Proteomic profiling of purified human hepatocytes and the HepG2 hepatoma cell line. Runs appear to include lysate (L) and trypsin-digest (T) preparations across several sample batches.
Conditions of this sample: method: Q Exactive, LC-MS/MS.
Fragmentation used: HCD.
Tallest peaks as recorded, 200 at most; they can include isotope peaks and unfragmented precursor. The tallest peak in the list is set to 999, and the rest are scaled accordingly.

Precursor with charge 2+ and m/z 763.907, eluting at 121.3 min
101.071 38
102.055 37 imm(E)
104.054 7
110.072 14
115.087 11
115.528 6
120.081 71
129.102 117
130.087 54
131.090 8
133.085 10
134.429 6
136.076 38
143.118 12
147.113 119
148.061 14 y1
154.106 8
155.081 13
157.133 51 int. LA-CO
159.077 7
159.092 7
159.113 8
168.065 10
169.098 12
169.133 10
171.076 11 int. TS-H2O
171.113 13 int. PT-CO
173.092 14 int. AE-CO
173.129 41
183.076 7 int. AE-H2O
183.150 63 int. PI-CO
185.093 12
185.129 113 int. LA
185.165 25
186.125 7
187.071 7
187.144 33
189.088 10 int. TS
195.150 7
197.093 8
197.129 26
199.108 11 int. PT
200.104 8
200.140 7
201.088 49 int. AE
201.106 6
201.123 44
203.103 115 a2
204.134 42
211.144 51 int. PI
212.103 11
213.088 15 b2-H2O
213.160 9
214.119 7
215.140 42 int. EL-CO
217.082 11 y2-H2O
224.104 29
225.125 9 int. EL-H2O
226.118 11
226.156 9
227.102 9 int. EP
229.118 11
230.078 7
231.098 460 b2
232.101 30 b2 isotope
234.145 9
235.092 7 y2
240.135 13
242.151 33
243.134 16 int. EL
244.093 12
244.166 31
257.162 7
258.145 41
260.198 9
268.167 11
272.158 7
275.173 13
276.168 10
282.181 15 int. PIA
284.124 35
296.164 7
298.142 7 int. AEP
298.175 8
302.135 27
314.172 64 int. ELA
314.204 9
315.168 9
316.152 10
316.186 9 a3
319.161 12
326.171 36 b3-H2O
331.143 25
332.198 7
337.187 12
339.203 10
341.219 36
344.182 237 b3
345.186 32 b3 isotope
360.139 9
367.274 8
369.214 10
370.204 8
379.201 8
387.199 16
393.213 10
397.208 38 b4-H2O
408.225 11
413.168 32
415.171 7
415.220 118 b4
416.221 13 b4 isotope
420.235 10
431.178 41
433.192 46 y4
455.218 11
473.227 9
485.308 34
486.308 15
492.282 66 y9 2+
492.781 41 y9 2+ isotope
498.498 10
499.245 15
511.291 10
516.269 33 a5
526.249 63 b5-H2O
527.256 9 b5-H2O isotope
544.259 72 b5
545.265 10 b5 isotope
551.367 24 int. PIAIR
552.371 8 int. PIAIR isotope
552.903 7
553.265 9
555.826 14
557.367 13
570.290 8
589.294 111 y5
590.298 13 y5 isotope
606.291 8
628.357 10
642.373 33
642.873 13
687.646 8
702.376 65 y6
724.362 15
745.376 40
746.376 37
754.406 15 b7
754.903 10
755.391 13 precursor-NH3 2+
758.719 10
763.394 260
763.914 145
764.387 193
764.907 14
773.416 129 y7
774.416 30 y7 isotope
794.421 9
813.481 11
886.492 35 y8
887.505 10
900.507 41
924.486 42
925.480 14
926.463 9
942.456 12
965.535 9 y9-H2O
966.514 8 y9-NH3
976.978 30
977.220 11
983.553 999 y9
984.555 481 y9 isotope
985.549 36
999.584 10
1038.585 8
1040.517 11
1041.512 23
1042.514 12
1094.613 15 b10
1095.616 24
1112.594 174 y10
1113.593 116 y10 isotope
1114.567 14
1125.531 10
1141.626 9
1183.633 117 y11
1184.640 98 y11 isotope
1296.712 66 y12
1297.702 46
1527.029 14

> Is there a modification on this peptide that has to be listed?
Negative.

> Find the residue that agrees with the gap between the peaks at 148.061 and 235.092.
Subtraction gives 87.031, which matches the residue mass of serine (S) (87.032).

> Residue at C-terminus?
Residue: glutamate (E).

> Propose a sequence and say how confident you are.
TELAEPIAIRPTSE
Confidence: very high

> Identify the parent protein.
Bifunctional glutamate/proline--tRNA ligase (EPRS1, P07814), residues 1110 to 1123.

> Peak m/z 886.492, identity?
The peak at m/z 886.492 is assigned to y8, which represents the last 8 residues (IAIRPTSE), charge 1+.